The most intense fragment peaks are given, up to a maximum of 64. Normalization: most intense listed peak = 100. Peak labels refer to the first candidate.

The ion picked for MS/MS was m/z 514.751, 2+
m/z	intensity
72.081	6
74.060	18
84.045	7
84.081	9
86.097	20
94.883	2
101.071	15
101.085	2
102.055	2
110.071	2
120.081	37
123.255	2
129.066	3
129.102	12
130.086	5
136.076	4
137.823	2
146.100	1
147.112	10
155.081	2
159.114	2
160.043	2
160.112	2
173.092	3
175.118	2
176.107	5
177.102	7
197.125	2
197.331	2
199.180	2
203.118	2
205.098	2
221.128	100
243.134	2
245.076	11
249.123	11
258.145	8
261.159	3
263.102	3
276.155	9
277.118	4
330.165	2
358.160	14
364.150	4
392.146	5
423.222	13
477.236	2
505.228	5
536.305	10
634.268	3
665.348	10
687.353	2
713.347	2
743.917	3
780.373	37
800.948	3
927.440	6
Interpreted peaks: 147.112 (y1), 276.155 (y2), 423.222 (y3), 536.305 (y4), 665.348 (y5), 780.373 (y6), 927.440 (y7), 249.123 (b2), 364.150 (b3), 129.102 (y1-H2O), 130.086 (y1-NH3), 258.145 (y2-H2O), 74.060 (a1), 221.128 (a2), 243.134 (internal-EL), 245.076 (internal-DE), 261.159 (internal-LF), 263.102 (internal-FD), 277.118 (internal-FE), 358.160 (internal-DEL), 392.146 (internal-FDE), 505.228 (internal-FDEL), 84.045 (Imm-E-H2O), 84.081 (Imm-K-NH3), 86.097 (Imm-L/I), 102.055 (Imm-E), 120.081 (Imm-F)
Possible peptides:
1. TFDELFEK (firm, 99%)
PTMs: none; Formula: C48H69N9O16; Calculated monoisotopic mass: 1027.4862 Da; Explained intensity: 81%; Bonds covered: 7 of 7; Precursor neutral mass: 1027.487 Da; Residues whose order the peaks leave open: none

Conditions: The sample is from Bacillus atrophaeus ATCC 9372. The sample: strain: ATCC 9372; material: spores; extract: SDS-PAGE single band, trypsin digest. The proteins had been digested by trypsin. Mass spectrometer: Q Exactive HF.